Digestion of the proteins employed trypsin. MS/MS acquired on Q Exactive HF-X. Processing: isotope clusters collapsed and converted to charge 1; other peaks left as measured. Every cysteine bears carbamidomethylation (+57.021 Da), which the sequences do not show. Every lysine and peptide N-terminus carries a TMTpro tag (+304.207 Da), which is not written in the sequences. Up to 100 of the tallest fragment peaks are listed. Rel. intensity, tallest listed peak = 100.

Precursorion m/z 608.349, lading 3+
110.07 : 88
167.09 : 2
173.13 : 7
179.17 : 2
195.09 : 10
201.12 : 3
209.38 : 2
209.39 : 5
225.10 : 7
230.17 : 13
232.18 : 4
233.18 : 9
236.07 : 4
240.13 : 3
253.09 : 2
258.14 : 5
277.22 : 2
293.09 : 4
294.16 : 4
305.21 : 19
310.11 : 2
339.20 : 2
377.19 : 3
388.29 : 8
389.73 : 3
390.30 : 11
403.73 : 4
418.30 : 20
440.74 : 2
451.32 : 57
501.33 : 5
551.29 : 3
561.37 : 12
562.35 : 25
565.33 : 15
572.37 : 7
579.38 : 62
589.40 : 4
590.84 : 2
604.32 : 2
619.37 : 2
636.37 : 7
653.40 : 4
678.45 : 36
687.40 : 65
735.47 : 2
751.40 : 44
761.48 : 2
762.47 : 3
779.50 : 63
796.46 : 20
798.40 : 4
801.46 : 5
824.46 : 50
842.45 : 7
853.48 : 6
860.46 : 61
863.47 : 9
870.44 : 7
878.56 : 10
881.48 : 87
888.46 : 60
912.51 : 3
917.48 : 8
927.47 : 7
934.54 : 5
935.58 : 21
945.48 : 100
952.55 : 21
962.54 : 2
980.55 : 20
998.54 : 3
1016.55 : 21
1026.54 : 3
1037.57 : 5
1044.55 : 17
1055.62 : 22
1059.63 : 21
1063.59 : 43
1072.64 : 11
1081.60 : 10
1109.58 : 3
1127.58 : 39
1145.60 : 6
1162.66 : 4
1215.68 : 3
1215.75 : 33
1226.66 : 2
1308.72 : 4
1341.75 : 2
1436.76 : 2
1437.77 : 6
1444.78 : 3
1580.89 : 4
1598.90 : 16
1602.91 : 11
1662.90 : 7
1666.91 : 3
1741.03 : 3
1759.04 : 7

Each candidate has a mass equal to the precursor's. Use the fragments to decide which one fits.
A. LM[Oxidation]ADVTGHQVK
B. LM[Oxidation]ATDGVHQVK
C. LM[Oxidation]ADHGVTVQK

The answer is C, LM[Oxidation]ADHGVTVQK. Matched fragment ions of the b and y series: 8 for A, 6 for B and 15 for C.

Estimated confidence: 99%
Peak annotations: {"b6": 945.48, "imm H": 110.07, "b6-CH4SO": 881.48, "b4-CH4SO": 687.40, "y4": 779.50, "y2": 579.38, "a5": 860.46, "b5": 888.46, "y1": 451.32, "b5-CH4SO": 824.46, "b4": 751.40, "b8-H2O": 1127.58, "y3": 678.45, "y2-NH3": 562.35, "y7-NH3": 1055.62, "a7": 1016.55, "y6": 935.58, "b7-CH4SO": 980.55, "b1": 418.30, "whole tag": 305.21, "b7": 1044.55, "b2": 565.33, "y2-H2O": 561.37, "a1": 390.30, "y7": 1072.64, "b8-CH4SO": 1081.60, "y5": 878.56, "internal HG": 195.09, "a6": 917.48, "b5-H2O": 870.44, "internal DH-CO": 225.10, "b6-H2O": 927.47, "b3-CH4SO": 572.37, "b3": 636.37, "internal VT-CO": 173.13, "b8": 1145.60, "internal GVT": 258.14, "b2-CH4SO": 501.33, "internal HGV": 294.16, "b10-CH4SO": 1308.72, "y4-NH3": 762.47, "b7-H2O": 1026.54, "internal GVT-H2O": 240.13, "internal VT": 201.12, "b9-H2O": 1226.66, "internal DHG": 310.11, "internal DH": 253.09, "y4-H2O": 761.48, "y10-CH4SO": 1341.75, "internal HG-CO": 167.09}